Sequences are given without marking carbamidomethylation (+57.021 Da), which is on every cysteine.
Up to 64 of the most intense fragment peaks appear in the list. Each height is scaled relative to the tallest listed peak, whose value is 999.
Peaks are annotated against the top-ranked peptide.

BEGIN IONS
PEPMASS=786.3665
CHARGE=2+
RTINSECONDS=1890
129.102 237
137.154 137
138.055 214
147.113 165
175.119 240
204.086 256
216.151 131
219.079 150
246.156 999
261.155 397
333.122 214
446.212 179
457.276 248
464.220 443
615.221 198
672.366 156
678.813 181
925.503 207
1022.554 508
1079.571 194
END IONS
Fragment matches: y1-H2O = 129.102; y1 = 147.113; b2 = 219.079; y3 = 261.155; b3 = 333.122; y5 = 457.276; y8 = 672.366; y11 = 925.503; y12 = 1022.554
Possible identities:
  M(+15.99)ANCGPPGVSGAPVGGK, confident, 99%
Chemical formula: C64H106N20O22S2
Calculated mass: 1570.7232 Da
Precursor mass error: -3.0 ppm
Bond coverage: 8 of 16
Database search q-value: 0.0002
Observed mass: 1570.718 Da
Order taken from the database: M1-A2, C4-G5, P7-V9, S10-A12, P13-V14

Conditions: Origin (species): Nasonia vitripennis. The protease used was trypsin. Acquisition instrument: Q Exactive HF.